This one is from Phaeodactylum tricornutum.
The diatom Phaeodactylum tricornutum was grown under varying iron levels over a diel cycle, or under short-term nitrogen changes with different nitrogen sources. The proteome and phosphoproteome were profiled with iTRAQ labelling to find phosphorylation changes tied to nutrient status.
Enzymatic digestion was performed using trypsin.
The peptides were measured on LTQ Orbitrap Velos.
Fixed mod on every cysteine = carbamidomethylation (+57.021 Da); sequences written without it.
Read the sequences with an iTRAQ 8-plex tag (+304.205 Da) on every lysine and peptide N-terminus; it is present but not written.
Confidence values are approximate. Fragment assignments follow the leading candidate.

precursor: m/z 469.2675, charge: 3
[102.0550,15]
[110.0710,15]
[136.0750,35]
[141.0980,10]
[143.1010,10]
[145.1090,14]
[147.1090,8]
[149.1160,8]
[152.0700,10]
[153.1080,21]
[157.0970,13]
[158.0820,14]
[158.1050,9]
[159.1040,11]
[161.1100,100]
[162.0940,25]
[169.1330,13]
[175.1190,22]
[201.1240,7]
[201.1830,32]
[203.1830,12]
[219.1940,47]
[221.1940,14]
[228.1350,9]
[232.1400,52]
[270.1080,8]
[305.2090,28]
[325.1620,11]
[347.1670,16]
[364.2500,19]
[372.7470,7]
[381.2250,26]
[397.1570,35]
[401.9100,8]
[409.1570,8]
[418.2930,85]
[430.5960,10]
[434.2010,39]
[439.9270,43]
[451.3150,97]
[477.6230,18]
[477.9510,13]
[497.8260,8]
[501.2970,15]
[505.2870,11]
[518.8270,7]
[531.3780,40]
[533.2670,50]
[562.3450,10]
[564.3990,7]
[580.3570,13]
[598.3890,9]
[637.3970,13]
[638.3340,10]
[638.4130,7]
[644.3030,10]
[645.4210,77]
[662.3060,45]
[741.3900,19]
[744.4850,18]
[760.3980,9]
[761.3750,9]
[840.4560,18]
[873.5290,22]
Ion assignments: 175.1190 = y(1); 232.1400 = y(2); 347.1670 = y(3); 434.2010 = y(4); 533.2670 = y(5); 662.3060 = y(6); 761.3750 = y(7); 418.2930 = b(1); 531.3780 = b(2); 645.4210 = b(3); 744.4850 = b(4); 873.5290 = b(5); 644.3030 = y(6)-H2O; 102.0550 = immonium E; 305.2090 = tag ion
Peptide call: LLNVEVSN[Deamidated]GR
Match confidence: very high
PTMs: deamidation on N8 | Mass error: -5.2 ppm | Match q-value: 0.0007 | From protein: Protein fucoxanthin chlorophyll a/c protein (Lhcf17, B7GC99) | Organism: Phaeodactylum tricornutum | Residues the ladder does not order: none